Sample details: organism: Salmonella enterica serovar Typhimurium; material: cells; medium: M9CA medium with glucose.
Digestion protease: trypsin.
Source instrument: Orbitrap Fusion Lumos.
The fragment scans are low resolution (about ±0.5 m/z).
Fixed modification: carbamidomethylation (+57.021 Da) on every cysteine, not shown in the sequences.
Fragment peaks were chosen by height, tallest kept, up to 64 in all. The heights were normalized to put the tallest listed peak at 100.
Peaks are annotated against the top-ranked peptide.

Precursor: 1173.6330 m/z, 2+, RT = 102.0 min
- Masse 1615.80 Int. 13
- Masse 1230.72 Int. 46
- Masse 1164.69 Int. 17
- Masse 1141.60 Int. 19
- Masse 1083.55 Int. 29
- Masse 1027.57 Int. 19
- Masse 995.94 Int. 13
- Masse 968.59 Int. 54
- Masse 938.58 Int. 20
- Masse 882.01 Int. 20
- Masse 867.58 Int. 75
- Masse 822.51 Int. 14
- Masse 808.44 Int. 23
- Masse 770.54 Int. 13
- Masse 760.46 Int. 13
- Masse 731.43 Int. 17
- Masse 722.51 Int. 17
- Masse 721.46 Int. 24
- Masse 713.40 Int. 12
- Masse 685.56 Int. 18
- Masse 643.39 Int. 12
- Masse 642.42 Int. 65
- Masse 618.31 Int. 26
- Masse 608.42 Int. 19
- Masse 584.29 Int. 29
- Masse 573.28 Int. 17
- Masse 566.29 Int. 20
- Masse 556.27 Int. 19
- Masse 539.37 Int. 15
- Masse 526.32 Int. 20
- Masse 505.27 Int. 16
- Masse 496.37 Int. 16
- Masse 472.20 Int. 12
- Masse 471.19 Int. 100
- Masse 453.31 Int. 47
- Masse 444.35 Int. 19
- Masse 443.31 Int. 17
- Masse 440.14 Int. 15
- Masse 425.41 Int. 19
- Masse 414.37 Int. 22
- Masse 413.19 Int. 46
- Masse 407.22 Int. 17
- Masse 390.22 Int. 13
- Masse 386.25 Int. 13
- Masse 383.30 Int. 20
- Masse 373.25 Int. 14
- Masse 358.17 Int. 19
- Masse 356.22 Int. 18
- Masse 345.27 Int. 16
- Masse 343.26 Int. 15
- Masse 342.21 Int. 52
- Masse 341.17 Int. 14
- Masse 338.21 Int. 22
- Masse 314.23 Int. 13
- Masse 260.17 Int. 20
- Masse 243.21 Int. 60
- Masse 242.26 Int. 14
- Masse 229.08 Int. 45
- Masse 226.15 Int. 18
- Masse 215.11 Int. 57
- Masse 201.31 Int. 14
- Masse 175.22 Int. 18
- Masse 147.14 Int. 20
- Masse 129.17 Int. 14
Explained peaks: 471.19: b4, 867.58: y8, 642.42: y6, 243.21: b2, 215.11: a2, 968.59: y9, 453.31: b4-H2O, 1230.72: y11, 1083.55: y10, 584.29: b5, 808.44: y15(2+), 338.21: b3-H2O, 938.58: y17(2+), 882.01: y16(2+), 147.14: y1, 566.29: b5-H2O, 260.17: y2, 556.27: a5, 444.35: y4, 356.22: b3, 731.43: b6, 1164.69: p-H2O(2+), 443.31: a4, 242.26: y2-H2O, 129.17: y1-H2O, 373.25: y3, 995.94: y18(2+), 770.54: y7, 760.46: a7, 1615.80: y15, 472.20: b4 isotope, 713.40: b6-H2O, 643.39: y6 isotope
Peptide call: EILDLFGDNVFDTPKPTALLK (prob. 0.99)
Modified residues: none
Elemental formula: C109H172N24O33
Precursor mass error: -0.2 ppm
Matched intensity: 60%
Cleavages seen: 15 of 20
Measured neutral mass: 2345.251 Da
Residues the ladder does not order: E1-I2, G7-V10, P16-T17